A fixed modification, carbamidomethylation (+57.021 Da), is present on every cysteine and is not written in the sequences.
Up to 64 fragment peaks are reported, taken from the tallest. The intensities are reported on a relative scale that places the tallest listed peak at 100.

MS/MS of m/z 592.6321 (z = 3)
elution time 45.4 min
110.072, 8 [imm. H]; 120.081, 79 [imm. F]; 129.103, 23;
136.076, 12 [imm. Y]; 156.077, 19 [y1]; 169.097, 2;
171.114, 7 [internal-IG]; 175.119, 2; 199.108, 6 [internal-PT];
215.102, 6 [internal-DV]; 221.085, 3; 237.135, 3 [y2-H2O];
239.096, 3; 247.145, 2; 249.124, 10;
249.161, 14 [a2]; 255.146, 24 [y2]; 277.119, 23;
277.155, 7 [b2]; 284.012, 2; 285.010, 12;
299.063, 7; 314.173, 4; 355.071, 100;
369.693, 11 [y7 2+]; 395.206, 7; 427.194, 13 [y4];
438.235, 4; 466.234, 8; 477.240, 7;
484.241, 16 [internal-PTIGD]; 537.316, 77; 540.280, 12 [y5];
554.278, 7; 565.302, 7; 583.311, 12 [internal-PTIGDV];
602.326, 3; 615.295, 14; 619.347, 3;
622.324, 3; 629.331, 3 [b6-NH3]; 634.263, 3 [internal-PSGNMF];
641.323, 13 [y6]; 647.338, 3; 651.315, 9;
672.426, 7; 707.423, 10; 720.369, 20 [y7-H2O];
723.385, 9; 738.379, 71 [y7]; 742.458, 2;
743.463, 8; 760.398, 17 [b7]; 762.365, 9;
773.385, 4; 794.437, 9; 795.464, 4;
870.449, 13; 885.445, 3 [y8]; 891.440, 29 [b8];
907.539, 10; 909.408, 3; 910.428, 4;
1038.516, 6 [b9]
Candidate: YLKPSGNMFPTIGDVH
Probability correct: 99%
Runners-up: none
Modified residues: none; Chemical formula: C81H122N20O23S; Precursor mass error: +1.8 ppm; From protein: Histone-arginine methyltransferase CARM1 (CARM1, Q86X55); Location: 278-293; Stretches of unproven order: Y1-L2, K3-N7, G13-D14

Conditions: The sample under study is from Homo sapiens. Peptide fragmentation: HCD.